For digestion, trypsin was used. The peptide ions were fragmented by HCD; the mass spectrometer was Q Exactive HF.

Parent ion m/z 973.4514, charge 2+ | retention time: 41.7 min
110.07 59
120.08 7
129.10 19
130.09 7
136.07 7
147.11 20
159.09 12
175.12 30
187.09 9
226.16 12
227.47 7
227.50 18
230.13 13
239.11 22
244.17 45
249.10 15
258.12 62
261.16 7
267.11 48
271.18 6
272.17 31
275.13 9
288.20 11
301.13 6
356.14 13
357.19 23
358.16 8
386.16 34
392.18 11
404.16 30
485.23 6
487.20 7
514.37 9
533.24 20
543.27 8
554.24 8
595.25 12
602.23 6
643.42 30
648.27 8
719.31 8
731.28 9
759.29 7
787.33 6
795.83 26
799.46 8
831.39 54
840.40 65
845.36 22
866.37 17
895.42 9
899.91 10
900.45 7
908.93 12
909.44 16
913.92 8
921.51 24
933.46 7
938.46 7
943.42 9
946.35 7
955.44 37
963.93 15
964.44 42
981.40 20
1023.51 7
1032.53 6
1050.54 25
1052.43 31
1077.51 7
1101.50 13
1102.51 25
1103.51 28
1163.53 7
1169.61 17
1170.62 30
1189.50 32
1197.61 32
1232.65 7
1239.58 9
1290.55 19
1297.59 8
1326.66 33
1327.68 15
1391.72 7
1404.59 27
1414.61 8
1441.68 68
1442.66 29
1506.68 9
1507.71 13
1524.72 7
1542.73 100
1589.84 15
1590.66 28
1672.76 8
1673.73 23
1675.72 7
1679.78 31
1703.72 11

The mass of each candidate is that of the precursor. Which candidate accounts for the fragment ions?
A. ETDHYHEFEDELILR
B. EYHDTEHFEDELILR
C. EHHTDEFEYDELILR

EHHTDEFEYDELILR, labeled C. Ion types: b and y; matched: 5 for A, 5 for B and 15 for C.

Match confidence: 0.99
Marked peaks: 1542.73 is y(12); 1441.68 is y(11); 840.40 is y(13)(2+); 110.07 is imm(H); 831.39 is y(13)-H2O(2+); 267.11 is b(2); 964.44 is prec-H2O(2+); 386.16 is b(3)-H2O; 1326.66 is y(10); 1197.61 is y(9); 1679.78 is y(13); 175.12 is y(1); 404.16 is b(3); 643.42 is y(5); 1050.54 is y(8); 921.51 is y(7); 239.11 is a(2); 909.44 is y(14)(2+) 13C; 249.10 is b(2)-H2O; 908.93 is y(14)(2+); 288.20 is y(2); 899.91 is y(14)-H2O(2+); 275.13 is int(HH); 514.37 is y(4); 731.28 is b(6)-H2O; 358.16 is int(DEL); 136.07 is imm(Y); 487.20 is b(4)-H2O; 120.08 is imm(F); 1524.72 is y(12)-H2O; 602.23 is b(5)-H2O; 1032.53 is y(8)-H2O; 271.18 is y(2)-NH3